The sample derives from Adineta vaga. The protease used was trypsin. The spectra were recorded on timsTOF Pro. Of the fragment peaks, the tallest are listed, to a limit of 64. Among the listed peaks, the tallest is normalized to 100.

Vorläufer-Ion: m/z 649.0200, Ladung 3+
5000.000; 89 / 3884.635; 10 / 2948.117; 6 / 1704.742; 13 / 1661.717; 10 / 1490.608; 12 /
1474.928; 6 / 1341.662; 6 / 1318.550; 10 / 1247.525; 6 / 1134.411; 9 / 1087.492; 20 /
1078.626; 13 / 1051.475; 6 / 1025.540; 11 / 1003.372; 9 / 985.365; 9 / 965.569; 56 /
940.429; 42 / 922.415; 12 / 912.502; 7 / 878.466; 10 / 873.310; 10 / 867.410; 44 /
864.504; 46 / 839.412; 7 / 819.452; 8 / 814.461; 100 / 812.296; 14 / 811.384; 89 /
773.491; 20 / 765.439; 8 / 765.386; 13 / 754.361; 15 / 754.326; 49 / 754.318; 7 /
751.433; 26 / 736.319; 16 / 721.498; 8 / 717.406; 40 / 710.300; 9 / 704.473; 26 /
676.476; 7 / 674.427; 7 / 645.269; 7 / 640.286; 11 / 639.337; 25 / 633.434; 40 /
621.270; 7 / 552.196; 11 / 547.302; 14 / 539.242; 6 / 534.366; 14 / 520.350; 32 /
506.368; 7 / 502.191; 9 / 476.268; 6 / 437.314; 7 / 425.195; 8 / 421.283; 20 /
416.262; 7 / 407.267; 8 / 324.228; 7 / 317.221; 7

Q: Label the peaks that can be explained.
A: 751.433 y6 | 864.504 y7 +L | 965.569 y8 +T | 425.195 b3 +THW | 539.242 b4 +N | 640.286 b5 +T | 754.326 b6 +N | 867.410 b7 +I | 736.319 b6-H2O | 639.337 b11-H2O 2+ | 839.412 a7

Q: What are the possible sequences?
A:
  THWNTNIITLTYNLLK: confident

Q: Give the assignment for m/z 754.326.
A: m/z 754.326, ion b6, the first 6 residues (THWNTN), charge 1+.

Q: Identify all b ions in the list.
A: b3, b4, b5, b6 and b7.

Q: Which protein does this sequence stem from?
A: Serine/threonine protein phosphatase 2A regulatory subunit (XAT740_LOCUS41661, A0A815VLR6, Adineta ricciae), residues 616 to 631; it is shared, with other genes numbering 15.